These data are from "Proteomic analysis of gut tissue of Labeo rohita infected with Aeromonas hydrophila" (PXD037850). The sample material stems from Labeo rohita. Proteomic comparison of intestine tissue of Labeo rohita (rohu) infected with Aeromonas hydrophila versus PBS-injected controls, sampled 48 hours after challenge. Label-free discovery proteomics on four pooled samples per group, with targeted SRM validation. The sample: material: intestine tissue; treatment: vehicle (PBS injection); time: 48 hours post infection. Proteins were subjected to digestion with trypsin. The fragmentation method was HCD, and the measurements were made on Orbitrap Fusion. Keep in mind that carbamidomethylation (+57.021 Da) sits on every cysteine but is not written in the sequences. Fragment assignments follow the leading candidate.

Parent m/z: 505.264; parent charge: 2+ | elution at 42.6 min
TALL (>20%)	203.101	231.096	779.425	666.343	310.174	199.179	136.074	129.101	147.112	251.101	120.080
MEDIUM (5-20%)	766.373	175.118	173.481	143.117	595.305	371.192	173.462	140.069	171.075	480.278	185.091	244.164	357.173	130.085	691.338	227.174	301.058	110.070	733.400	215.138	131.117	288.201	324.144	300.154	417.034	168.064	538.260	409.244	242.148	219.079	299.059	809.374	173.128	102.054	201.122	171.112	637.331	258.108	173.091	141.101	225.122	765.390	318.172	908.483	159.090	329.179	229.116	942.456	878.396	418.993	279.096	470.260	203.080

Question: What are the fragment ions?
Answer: 147.11 y(1), 310.17 y(2), 409.24 y(3), 480.28 y(4), 595.31 y(5), 666.34 y(6), 779.43 y(7), 231.10 b(2), 129.10 y(1)-H2O, 130.09 y(1)-NH3, 203.10 a(2), 143.12 int(AV-CO), 171.11 int(AV), 258.11 int(ADA), 300.15 int(IAD), 357.17 int(ADAV), 371.19 int(IADA), 102.05 imm(E), 136.07 imm(Y)

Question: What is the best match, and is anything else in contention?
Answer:
1. TEIADAVYK, 99%

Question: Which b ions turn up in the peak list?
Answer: b2.

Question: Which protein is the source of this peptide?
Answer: Dehydrogenase/reductase SDR family member 11 (H4Q32_013056, A0ABQ8LZY2), residues 595 to 603 (other genes whose proteins hold it: 1).

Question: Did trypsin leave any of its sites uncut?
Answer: Missed sites: 0.